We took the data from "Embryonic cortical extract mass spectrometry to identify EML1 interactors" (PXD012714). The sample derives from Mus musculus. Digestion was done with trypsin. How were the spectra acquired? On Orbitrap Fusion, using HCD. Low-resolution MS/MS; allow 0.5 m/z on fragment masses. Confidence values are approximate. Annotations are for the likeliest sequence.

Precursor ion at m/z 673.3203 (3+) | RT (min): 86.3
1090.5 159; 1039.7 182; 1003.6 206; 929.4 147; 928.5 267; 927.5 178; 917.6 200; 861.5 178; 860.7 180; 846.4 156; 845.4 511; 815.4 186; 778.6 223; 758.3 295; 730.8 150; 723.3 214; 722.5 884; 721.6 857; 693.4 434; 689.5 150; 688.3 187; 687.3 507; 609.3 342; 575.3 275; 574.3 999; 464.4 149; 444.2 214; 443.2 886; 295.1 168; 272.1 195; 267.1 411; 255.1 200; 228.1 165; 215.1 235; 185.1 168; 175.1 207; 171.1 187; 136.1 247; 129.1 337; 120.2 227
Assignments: 175.1 (y1), 255.1 (y2-NH3), 267.1 (a2), 272.1 (y2), 295.1 (b2), 443.2 (y4), 444.2 (y4 isotope), 574.3 (y5), 575.3 (y5 isotope), 687.3 (y6), 688.3 (y6 isotope), 722.5 (b14++), 758.3 (y7), 815.4 (b7), 845.4 (y8), 846.4 (y8 isotope), 928.5 (b8), 929.4 (b8 isotope), 1003.6 (y10), 1090.5 (y11)
Suggested sequence: FFDSFGNLSSASAIMGNPR
ID confidence: firm, 99%
Modifications: none
Calculated mass: 2016.9364 Da
Bond coverage: 11 of 18
Organism: Mus musculus